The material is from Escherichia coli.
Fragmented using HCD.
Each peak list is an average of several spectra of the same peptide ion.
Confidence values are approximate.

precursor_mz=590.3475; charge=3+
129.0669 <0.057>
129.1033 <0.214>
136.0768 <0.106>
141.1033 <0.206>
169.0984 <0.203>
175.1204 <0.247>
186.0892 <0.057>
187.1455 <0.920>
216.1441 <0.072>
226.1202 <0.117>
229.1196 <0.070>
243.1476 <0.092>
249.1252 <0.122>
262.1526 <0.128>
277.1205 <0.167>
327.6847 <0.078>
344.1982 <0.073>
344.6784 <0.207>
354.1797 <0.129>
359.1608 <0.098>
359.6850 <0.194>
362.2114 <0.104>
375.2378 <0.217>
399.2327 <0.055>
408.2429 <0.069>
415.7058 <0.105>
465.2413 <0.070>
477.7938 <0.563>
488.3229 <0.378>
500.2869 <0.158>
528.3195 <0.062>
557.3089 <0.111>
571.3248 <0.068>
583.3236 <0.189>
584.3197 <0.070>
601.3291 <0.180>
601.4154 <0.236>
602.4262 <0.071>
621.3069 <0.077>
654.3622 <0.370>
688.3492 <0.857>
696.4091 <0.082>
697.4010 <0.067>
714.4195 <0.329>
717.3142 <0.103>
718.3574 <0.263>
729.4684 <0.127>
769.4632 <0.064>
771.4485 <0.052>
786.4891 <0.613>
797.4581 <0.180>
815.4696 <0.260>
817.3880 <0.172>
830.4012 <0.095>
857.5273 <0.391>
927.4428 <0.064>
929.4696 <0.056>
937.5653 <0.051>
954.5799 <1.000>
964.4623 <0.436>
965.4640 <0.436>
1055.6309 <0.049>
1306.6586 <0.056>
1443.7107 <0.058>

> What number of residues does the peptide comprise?
Length: 17 residues.

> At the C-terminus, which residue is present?
Arginine, R.

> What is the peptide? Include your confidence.
KNTGVTLTPAGQLLLSR
Conf.: confident, 99%

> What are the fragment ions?
  954.5799 y9
  786.4891 y7
  477.7938 y9^2
  857.5273 y8
  488.3229 y4
  714.4195 b7
  815.4696 b8
  175.1204 y1
  375.2378 y3
  141.1033 int. PA-CO
  169.0984 int. PA
  583.3236 b6-H2O
  601.3291 b6
  797.4581 b8-H2O
  500.2869 b5
  354.1797 int. PAGQ
  262.1526 y2
  729.4684 y6
  226.1202 b2-NH3
  243.1476 b2
  696.4091 b7-H2O
  344.1982 b3
  584.3197 b6-H2O isotope
  697.4010 b7-H2O isotope
  769.4632 y7-NH3
  528.3195 y10^2
  186.0892 int. GQ
  129.0669 int. AG
  399.2327 b8-H2O^2
  1055.6309 y10

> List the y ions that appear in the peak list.
y1, y2, y3, y4, y6, y7, y8, y9 and y10.

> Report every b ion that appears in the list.
b2, b3, b5, b6, b7 and b8.

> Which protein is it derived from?
HTH-type transcriptional regulator TdcA (tdcA, P0ACQ7), residues 57 to 73.